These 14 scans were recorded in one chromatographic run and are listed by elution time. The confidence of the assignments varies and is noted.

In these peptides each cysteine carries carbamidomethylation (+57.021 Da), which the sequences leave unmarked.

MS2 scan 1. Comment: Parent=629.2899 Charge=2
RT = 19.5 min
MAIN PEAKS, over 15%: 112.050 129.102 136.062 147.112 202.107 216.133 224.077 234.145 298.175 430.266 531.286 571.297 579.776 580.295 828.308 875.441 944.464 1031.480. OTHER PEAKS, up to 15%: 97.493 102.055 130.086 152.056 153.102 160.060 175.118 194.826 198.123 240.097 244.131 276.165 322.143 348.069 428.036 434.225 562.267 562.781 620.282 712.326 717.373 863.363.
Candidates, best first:
1. KSS[+79.9663]GTGTEPVSK 0.85
2. KS[+79.9663]SGTGTEPVSK 0.15
These differ only in where the modification sits.
Elemental formula: C48H85N14O23P | Intensity explained: 50% | Order not fixed by the main ion series: K1-S2, G4-T5, G6-E8, P9-V10
Marked peaks, taking the likeliest candidate: y(1) = 147.112, y(2) = 234.145, y(4) = 430.266, y(7) = 717.373, y(9) = 875.441, b(2) = 216.133, b(8) = 828.308, y(1)-H2O = 129.102, y(1)-NH3 = 130.086, y(10)-H3PO4 = 944.464, y(11)-H3PO4 = 1031.480, b(2)-H2O = 198.123, prec-H3PO4^2 = 580.295, prec-H2O^2 = 620.282, imm(E) = 102.055

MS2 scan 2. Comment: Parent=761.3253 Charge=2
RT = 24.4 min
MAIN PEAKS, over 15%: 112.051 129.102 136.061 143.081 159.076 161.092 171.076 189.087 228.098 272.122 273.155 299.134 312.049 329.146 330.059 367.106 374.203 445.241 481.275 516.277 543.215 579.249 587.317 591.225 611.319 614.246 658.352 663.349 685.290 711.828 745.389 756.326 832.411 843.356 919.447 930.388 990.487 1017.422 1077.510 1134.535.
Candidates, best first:
1. TSTGSASSSAAAATGS[+79.9663]K 0.95
Elemental formula: C55H97N18O30P | Intensity explained: 66% | Order not fixed by the main ion series: T1-S2, T3-A6, A13-K17
Marked peaks: y(5) = 543.215, y(6) = 614.246, y(7) = 685.290, y(8) = 756.326, y(9) = 843.356, y(10) = 930.388, y(11) = 1017.422, b(2) = 189.087, y(1)-H2O = 129.102, y(3)-H3PO4 = 273.155, y(4)-H3PO4 = 374.203, y(5)-H3PO4 = 445.241, y(6)-H3PO4 = 516.277, y(7)-H3PO4 = 587.317, y(8)-H3PO4 = 658.352, y(10)-H3PO4 = 832.411, y(11)-H3PO4 = 919.447, y(12)-H3PO4 = 990.487, y(13)-H3PO4 = 1077.510, y(13)-H2O^2 = 579.249, y(14)-H3PO4 = 1134.535, b(2)-H2O = 171.076, b(3)-H2O = 272.122, b(4)-H2O = 329.146, a(2) = 161.092, AA internal = 143.081, TG internal = 159.076

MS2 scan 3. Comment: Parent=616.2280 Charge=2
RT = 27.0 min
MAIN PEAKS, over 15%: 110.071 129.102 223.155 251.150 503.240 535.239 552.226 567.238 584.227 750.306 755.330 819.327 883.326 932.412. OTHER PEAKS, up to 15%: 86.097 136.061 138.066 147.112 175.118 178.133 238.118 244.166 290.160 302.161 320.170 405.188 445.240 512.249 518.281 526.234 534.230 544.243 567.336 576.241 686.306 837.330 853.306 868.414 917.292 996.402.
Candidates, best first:
1. HLS[+79.9663]SEEM[+15.9949]M[+15.9949]R 0.65
2. HLSS[+79.9663]EEM[+15.9949]M[+15.9949]R 0.35
These differ only in where the modification sits.
Marked peaks, taking the likeliest candidate: y(1) = 175.118, b(2) = 251.150, y(4)-CH4SO = 534.230, y(6)-CH4SO = 750.306, y(7)-H3PO4 = 883.326, y(8)-H3PO4 = 996.402, b(3)-H3PO4 = 320.170, a(2) = 223.155, prec-H3PO4^2 = 567.238, prec-CH4SO^2 = 584.227, imm(L/I) = 86.097, imm(H) = 110.071

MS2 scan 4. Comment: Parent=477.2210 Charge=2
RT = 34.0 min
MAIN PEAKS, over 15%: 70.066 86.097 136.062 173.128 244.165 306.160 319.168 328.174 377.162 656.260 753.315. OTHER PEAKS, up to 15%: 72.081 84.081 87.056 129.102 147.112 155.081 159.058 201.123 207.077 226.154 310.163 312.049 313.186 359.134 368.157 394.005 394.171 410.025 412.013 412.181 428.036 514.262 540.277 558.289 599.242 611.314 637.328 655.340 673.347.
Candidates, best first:
1. SLPGSTS[+79.9663]PK 0.80
2. SLPGS[+79.9663]TSPK 0.15
3. SLPGST[+79.9663]SPK 0.05
These differ only in where the modification sits.
Marked peaks, taking the likeliest candidate: y(1) = 147.112, y(2) = 244.165, y(5) = 599.242, y(6) = 656.260, y(7) = 753.315, y(7)^2 = 377.162, b(2) = 201.123, y(1)-H2O = 129.102, y(2)-H2O = 226.154, y(3)-H3PO4 = 313.186, y(6)-H3PO4 = 558.289, y(7)-H3PO4 = 655.340, y(7)-H3PO4^2 = 328.174, y(7)-H2O^2 = 368.157, a(2) = 173.128, PG internal = 155.081, imm(P) = 70.066, imm(K-NH3) = 84.081, imm(L/I) = 86.097

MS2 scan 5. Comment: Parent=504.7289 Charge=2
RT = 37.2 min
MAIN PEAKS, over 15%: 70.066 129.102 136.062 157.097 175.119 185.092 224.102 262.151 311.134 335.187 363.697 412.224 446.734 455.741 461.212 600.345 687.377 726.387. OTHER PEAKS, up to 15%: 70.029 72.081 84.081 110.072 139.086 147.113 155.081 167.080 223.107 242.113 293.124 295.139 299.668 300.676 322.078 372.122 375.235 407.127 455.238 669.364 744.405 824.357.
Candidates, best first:
1. SPGS[+79.9663]PQLSR 0.99
Elemental formula: C38H66N13O17P | Intensity explained: 75% | Order not fixed by the main ion series: P5-Q6
Marked peaks: y(1) = 175.119, y(2) = 262.151, y(3) = 375.235, y(5) = 600.345, y(5)^2 = 300.676, y(7) = 824.357, y(8)^2 = 461.212, b(2) = 185.092, b(3) = 242.113, y(6)-H3PO4 = 669.364, y(6)-H3PO4^2 = 335.187, y(7)-H3PO4 = 726.387, y(7)-H3PO4^2 = 363.697, y(8)-H3PO4^2 = 412.224, b(2)-H2O = 167.080, b(3)-H2O = 224.102, b(4)-H3PO4 = 311.134, a(2) = 157.097, prec-H3PO4^2 = 455.741, PG internal = 155.081, PGS[+79.9663] internal = 322.078, imm(P) = 70.066

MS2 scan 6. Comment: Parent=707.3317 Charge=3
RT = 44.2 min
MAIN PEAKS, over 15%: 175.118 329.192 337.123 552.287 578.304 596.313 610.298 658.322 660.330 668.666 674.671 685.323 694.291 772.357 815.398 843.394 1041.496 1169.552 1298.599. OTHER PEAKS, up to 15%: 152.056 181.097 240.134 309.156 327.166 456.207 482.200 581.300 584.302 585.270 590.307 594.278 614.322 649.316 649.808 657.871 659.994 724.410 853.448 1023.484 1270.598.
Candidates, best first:
1. RVGEQDSAPTQEKPTS[+79.9663]PGR 0.95
2. RVGEQDSAPTQEKPT[+79.9663]SPGR 0.05
These differ only in where the modification sits.
Elemental formula: C83H139N28O35P | Intensity explained: 66% | Order not fixed by the main ion series: R1-D6, P9-T10, P14-S16, P17-G18
Marked peaks, taking the likeliest candidate: y(1) = 175.118, y(3) = 329.192, y(6) = 694.291, b(6) = 685.323, b(7) = 772.357, b(8) = 843.394, b(10) = 1041.496, b(11) = 1169.552, b(12) = 1298.599, y(6)-H3PO4 = 596.313, y(7)-H3PO4 = 724.410, y(8)-H3PO4 = 853.448, y(11)-H3PO4^2 = 590.307, b(5)-H2O = 552.287, b(10)-H2O = 1023.484, a(8) = 815.398, a(12) = 1270.598, prec-H3PO4^3 = 674.671, PTQ-H2O internal = 309.156, PTQ internal = 327.166, PTQE internal = 456.207, PTQEK internal = 584.302

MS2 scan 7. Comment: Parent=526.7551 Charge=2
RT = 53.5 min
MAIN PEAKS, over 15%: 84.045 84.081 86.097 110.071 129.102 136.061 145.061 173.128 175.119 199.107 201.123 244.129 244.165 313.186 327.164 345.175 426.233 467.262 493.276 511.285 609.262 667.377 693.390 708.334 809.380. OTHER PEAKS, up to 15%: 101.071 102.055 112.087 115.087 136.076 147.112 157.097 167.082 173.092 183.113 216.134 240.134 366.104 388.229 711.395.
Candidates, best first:
1. SGVTVPTS[+79.9663]PK 0.98
Elemental formula: C42H74N11O18P | Intensity explained: 58% | Order not fixed by the main ion series: S1-G2, P6-S8
Marked peaks: y(1) = 147.112, y(2) = 244.165, y(5) = 609.262, y(6) = 708.334, y(7) = 809.380, b(2) = 145.061, b(3) = 244.129, b(4) = 345.175, y(1)-H2O = 129.102, y(3)-H3PO4 = 313.186, y(5)-H3PO4 = 511.285, y(7)-H3PO4 = 711.395, b(4)-H2O = 327.164, b(5)-H2O = 426.233, a(3) = 216.134, PTS[+79.9663] internal = 366.104, imm(K-NH3) = 84.081

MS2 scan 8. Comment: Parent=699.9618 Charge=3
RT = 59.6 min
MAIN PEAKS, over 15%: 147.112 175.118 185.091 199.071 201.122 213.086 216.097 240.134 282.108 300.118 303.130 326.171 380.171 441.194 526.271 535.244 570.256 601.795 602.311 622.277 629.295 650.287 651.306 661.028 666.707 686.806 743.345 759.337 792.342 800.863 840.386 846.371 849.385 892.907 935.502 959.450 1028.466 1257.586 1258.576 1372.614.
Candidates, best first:
1. TNSPDLDTQS[+79.9663]LSHSSGTDR 0.90
2. TNSPDLDT[+79.9663]QSLSHSSGTDR 0.10
These differ only in where the modification sits.
Elemental formula: C79H129N26O39P | Intensity explained: 73% | Order not fixed by the main ion series: T1-N2, P4-D5, L6-S10, S15-D18
Marked peaks, taking the likeliest candidate: y(1) = 175.118, y(5) = 535.244, y(6) = 622.277, y(7) = 759.337, y(7)^2 = 380.171, y(8) = 846.371, y(9) = 959.450, y(14)^2 = 792.342, b(2) = 216.097, b(3) = 303.130, y(10)-H3PO4 = 1028.466, y(12)-H3PO4 = 1257.586, y(12)-H3PO4^2 = 629.295, y(13)-H3PO4 = 1372.614, y(13)-H3PO4^2 = 686.806, y(14)-H3PO4^2 = 743.345, y(15)-H3PO4^2 = 800.863, y(16)-H3PO4^2 = 849.385, y(17)-H3PO4^2 = 892.907, b(2)-NH3 = 199.071, SP internal = 185.091, LS internal = 201.122, PD internal = 213.086, SPD-H2O internal = 282.108, SPD internal = 300.118, PDL internal = 326.171, PDLD internal = 441.194

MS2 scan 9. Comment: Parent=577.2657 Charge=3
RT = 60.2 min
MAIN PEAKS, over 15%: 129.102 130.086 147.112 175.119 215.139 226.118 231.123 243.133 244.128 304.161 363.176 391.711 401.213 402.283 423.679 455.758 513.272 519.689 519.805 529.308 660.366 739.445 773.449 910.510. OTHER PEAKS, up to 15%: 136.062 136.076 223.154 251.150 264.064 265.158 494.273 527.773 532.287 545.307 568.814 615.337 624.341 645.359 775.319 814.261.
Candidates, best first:
1. LETT[+79.9663]PTTS[+79.9663]PLPERK 0.30
2. LET[+79.9663]T[+79.9663]PTTSPLPERK 0.15
3. LETT[+79.9663]PT[+79.9663]TSPLPERK 0.10
4. LET[+79.9663]TPTTS[+79.9663]PLPERK 0.10
These differ only in where the modification sits.
Marked peaks, taking the likeliest candidate: y(1) = 147.112, y(4) = 529.308, y(4)^2 = 265.158, y(6) = 739.445, b(2) = 243.133, y(1)-H2O = 129.102, y(1)-NH3 = 130.086, a(2) = 215.139
Another precursor seems to contribute: DKHIEEVRK, charge 2, m/z 577.32; its peaks: b(2) = 244.128, y(3) = 402.283, b(4) = 494.273, y(5) = 660.366, y(6) = 773.449, y(7) = 910.510

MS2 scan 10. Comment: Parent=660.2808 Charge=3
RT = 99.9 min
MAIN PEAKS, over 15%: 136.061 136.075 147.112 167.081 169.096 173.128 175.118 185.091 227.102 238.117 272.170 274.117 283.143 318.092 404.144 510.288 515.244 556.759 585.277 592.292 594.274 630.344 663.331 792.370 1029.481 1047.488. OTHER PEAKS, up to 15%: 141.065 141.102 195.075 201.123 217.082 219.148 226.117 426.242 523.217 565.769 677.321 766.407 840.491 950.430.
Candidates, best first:
1. [-17.0265]-QEYFVTT[+79.9663]PGTEASETQK 0.95
Elemental formula: C83H124N19O35P | Intensity explained: 39% | Order not fixed by the main ion series: Q1-Y3, F4-T7, G9-T10, S13-Q16
Marked peaks: y(1) = 147.112, y(5) = 592.292, y(6) = 663.331, y(7) = 792.370, y(9) = 950.430, y(10) = 1047.488, b(3) = 404.144, y(10)-H2O = 1029.481, y(10)-H2O^2 = 515.244, y(11)-H3PO4^2 = 565.769, imm(Y) = 136.075

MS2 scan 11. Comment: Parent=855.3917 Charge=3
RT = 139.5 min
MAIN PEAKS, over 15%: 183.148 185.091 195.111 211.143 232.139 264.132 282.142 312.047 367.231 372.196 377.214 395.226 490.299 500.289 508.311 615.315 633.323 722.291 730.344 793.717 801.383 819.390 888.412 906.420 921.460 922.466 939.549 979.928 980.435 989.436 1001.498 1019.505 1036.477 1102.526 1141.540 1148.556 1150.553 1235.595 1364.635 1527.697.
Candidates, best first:
1. SPPLIGSESAYESFLSADDKAS[+79.9663]GR 0.99
Elemental formula: C107H167N28O43P | Intensity explained: 81% | Order not fixed by the main ion series: S1-P2, G6-Y11, E12-S22, G23-R24
Marked peaks: y(2) = 232.139, b(2) = 185.091, b(3) = 282.142, b(4) = 395.226, b(5) = 508.311, b(11) = 1102.526, y(4)-H3PO4 = 372.196, y(5)-H3PO4 = 500.289, y(6)-H3PO4 = 615.315, y(7)-H3PO4 = 730.344, y(8)-H3PO4 = 801.383, y(9)-H3PO4 = 888.412, y(10)-H3PO4 = 1001.498, y(11)-H3PO4 = 1148.556, y(12)-H3PO4 = 1235.595, y(13)-H3PO4 = 1364.635, y(14)-H3PO4 = 1527.697, y(19)-H3PO4^2 = 979.928, y(20)-H3PO4^2 = 1036.477, y(22)-H3PO4^2 = 1141.540, b(3)-H2O = 264.132, b(4)-H2O = 377.214, b(5)-H2O = 490.299, b(10)-H2O = 921.460, a(4) = 367.231, PL-CO internal = 183.148, PP internal = 195.111, PL internal = 211.143, b(10)-H2O+i = 922.466, y(19)-H3PO4^2+i = 980.435

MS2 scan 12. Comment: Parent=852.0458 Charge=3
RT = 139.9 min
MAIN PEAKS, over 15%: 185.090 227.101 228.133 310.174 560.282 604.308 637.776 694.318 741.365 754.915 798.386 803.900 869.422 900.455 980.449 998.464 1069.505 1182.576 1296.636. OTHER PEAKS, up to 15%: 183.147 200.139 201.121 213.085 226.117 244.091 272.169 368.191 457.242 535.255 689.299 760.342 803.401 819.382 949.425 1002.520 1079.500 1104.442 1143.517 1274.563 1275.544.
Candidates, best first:
1. GIGGM[+15.9949]KPS[+79.9663]MSDTNLAEAGHFFYK 0.40
2. GIGGM[+15.9949]KPSMS[+79.9663]DTNLAEAGHFFYK 0.40
3. GIGGMKPS[+79.9663]M[+15.9949]SDTNLAEAGHFFYK 0.15
These differ only in where the modification sits.
Marked peaks, taking the likeliest candidate: y(2) = 310.174, y(3) = 457.242, y(4) = 604.308, y(5) = 741.365, y(6) = 798.386, y(7) = 869.422, y(8) = 998.464, y(9) = 1069.505, y(9)^2 = 535.255, y(10) = 1182.576, y(11) = 1296.636, b(3) = 228.133, b(6) = 560.282, y(8)-H2O = 980.449, y(21)-H3PO4^2 = 1143.517, b(5)-CH4SO = 368.191, b(13)-H3PO4^2 = 637.776, b(14)-H3PO4^2 = 694.318, a(3) = 200.139, prec-H3PO4^3 = 819.382

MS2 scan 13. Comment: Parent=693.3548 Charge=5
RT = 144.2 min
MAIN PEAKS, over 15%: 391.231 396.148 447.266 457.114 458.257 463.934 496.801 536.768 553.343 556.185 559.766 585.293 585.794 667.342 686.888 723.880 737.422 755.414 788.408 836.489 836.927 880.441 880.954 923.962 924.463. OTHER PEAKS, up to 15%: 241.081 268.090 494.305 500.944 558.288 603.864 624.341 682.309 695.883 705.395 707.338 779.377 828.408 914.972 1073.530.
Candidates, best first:
1. RRPTPATLVLTS[+79.9663]DQSSPEIDEDRIPNPHLK 0.80
2. RRPTPATLVLT[+79.9663]SDQSSPEIDEDRIPNPHLK 0.05
These differ only in where the modification sits.
Marked peaks, taking the likeliest candidate: y(4) = 494.305, y(6) = 705.395, y(11)^2 = 667.342, y(12)^2 = 723.880, y(13)^2 = 788.408, y(14)^2 = 836.927, y(14)^3 = 558.288, y(15)^2 = 880.441, y(16)^2 = 923.962, b(8)^2 = 447.266, b(9)^2 = 496.801, b(10)^2 = 553.343, b(11)^2 = 603.864, y(14)-NH3^2 = 828.408, b(13)-H3PO4^2 = 695.883, y(16)^2+i = 924.463

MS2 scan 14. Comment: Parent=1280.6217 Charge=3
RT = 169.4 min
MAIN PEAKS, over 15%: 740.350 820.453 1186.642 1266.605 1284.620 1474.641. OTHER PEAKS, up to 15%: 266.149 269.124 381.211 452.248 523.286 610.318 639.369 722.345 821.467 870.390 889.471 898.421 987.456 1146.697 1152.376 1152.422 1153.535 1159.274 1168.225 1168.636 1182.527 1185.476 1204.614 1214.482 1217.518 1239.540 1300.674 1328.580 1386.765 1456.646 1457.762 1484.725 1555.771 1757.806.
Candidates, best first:
1. EQPGNTISAGQEDFPSVLLETAASLPSLS[+79.9663]PLSAASFK 0.90
Elemental formula: C166H264N41O61P | Intensity explained: 69% | Order not fixed by the main ion series: E1-I7, S8-A9, G10-F14, P15-V17, L18-A22, S24-L25, P26-L28, P30-L31, S35-K37
Marked peaks: y(3) = 381.211, y(4) = 452.248, y(5) = 523.286, y(6) = 610.318, y(8) = 820.453, y(9) = 987.456, y(12) = 1284.620, y(14) = 1484.725, y(15) = 1555.771, b(7) = 740.350, b(9) = 898.421, b(14) = 1474.641, b(17) = 1757.806, y(9)-H3PO4 = 889.471, y(12)-H3PO4 = 1186.642, y(12)-H2O = 1266.605, y(14)-H3PO4 = 1386.765, b(7)-H2O = 722.345, PGN internal = 269.124, PSVLLE internal = 639.369

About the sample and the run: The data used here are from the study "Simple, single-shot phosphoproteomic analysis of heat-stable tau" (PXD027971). Organisms in this study: Macaca mulatta and Rattus norvegicus. Recorded for this sample: material: dorsolateral prefrontal cortex; time: 25.3 years of age; age group: aged; extract: heat-stable fraction, TiO2 phosphopeptide enrichment. Digestion of the proteins employed trypsin. Acquired on Q Exactive.